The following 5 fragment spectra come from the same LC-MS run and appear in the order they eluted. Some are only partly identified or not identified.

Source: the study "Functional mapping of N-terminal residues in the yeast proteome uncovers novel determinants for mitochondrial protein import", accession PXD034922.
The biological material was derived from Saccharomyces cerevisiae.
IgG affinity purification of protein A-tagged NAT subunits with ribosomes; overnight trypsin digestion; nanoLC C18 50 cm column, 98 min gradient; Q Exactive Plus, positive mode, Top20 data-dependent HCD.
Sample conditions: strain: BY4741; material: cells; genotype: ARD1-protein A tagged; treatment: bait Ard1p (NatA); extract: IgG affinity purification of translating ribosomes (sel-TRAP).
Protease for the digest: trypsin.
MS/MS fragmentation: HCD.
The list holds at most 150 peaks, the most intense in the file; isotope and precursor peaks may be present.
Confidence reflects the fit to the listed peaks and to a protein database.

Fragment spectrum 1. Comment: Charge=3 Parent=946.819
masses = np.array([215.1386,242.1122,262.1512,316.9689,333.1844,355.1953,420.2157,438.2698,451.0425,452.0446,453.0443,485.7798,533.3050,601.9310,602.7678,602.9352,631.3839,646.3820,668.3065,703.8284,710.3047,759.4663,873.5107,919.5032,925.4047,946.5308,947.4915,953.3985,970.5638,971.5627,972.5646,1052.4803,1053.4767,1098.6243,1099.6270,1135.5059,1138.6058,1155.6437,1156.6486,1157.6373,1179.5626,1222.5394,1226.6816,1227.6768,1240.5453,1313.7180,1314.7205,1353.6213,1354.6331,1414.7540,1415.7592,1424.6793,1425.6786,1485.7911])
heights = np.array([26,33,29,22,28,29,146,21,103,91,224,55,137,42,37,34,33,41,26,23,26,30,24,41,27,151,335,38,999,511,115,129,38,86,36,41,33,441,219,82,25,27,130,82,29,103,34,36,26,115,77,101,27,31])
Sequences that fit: none found

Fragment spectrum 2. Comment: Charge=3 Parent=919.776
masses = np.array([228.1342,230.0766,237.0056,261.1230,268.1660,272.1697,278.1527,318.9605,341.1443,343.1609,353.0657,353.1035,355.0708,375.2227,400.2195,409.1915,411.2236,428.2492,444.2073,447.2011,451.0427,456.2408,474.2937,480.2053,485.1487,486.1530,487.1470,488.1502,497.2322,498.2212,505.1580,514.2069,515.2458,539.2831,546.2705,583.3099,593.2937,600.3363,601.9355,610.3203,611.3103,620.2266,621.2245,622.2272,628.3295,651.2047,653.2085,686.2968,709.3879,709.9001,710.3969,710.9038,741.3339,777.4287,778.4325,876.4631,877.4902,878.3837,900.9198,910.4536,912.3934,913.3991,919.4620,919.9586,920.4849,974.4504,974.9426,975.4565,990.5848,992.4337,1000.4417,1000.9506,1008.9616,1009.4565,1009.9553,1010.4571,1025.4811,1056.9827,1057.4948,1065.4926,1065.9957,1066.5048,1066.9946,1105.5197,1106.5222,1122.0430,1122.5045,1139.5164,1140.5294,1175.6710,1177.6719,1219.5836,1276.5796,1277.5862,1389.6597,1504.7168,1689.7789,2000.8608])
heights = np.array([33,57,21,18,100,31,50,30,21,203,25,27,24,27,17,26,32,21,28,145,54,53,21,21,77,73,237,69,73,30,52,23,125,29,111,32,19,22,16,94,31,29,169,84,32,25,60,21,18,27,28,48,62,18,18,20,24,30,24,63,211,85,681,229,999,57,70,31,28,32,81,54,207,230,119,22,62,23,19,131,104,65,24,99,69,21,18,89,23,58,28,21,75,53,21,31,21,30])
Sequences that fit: not identified

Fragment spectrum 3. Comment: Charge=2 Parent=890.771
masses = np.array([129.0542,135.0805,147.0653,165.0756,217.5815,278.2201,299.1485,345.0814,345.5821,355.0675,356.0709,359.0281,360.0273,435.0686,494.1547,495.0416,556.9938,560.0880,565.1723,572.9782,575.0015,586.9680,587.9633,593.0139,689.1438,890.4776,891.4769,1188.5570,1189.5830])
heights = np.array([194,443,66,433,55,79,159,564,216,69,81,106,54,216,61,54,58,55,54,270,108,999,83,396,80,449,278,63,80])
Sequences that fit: no peptide assigned

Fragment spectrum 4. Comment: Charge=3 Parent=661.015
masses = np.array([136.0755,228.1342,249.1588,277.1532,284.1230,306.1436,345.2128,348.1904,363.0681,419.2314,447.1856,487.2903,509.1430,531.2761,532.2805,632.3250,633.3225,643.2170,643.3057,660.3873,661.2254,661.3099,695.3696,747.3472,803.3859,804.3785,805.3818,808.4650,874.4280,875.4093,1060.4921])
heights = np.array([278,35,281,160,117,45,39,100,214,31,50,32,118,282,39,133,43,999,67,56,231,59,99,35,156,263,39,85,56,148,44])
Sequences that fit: not identified

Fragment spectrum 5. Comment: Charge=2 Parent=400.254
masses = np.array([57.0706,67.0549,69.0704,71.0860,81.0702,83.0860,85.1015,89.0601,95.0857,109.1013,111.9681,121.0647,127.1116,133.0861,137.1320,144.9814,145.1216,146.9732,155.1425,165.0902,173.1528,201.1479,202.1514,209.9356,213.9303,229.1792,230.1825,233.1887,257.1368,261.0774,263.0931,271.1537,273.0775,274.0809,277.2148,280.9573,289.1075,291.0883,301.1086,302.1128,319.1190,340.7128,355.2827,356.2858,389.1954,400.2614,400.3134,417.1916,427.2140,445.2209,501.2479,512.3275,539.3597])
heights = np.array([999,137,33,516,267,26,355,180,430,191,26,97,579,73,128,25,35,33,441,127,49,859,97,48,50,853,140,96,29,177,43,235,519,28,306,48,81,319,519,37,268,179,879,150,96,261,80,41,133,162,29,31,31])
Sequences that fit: unknown